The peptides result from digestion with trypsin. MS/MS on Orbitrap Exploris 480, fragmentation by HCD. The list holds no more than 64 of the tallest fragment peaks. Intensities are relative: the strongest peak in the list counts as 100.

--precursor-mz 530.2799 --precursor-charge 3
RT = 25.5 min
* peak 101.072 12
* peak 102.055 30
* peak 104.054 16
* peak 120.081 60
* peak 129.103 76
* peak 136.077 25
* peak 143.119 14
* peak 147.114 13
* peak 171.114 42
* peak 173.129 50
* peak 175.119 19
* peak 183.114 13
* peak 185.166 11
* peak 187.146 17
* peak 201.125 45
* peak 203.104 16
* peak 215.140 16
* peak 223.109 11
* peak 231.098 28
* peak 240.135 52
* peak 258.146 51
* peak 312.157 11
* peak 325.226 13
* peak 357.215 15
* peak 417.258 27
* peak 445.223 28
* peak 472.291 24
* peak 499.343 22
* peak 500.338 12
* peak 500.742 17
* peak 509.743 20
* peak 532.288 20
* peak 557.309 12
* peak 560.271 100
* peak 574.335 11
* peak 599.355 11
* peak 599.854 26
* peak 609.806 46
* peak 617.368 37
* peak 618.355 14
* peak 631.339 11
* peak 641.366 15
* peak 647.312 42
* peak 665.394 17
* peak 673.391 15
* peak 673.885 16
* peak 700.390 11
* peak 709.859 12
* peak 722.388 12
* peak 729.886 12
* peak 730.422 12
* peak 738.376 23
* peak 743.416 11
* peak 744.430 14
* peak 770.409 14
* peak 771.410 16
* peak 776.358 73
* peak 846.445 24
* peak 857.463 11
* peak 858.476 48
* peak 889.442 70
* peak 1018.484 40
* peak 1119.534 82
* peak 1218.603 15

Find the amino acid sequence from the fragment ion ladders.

The precursor ion at m/z 530.2799 carries charge 3+, so its neutral mass is 1587.818 Da.

y ions, from the C-terminus, starting at water plus a proton (19.018):
y1 175.119: +156.101 = R
y? 417.258: +242.139 = a gap that may be E + L/I, or K + N (this step gives no order)
y? 532.288: +115.030 = D
y? 647.312: +115.024 = D
y? 776.358: +129.046 = E
y? 889.442: +113.084 = L/I
y? 1018.484: +129.042 = E
y? 1119.534: +101.050 = T
y? 1218.603: +99.069 = V
Spacing between the final y ion and MH+: 370.22 = a gap, not read here

b series, read from the N-terminus, beginning at a proton (1.007):
b2 171.114: +170.107 = a gap that may be A + V, or G + L/I (this step gives no order)
b3 258.146: +87.032 = S
b? 700.390: +442.244 = a gap, not read here

Between the cleavages of b 258.146 and y 1218.603, by the precursor mass: 113.08 = L/I

Combined: [170.107 Da]SLVTELEDD[242.139 Da]R. These steps give only the mass of each gap. Each L may be isoleucine.

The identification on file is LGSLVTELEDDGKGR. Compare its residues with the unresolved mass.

Gap 170.107 -> LG (170.106)
Gap 242.139 -> GKG (242.138)
Total: 1587.810 Da calculated, 1587.818 Da from the precursor.

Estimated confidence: high, 99%
Fragment annotation:
ion	m/z
imm E	102.055
a2	143.119
b2	171.114
internal-SL-CO	173.129
y1	175.119
internal-SL-H2O	183.114
internal-SL	201.125
internal-TE-CO	203.104
internal-TE	231.098
b3-H2O	240.135
b3	258.146
internal-GSLV	357.215
y4	417.258
y8++	445.223
y9-H2O++	500.742
y9++	509.743
y5	532.288
y10++	560.271
y11++	609.806
y6	647.312
b7	700.390
y13++	709.859
y14++	738.376
y7	776.358
y8	889.442
y9	1018.484
y10	1119.534
y11	1218.603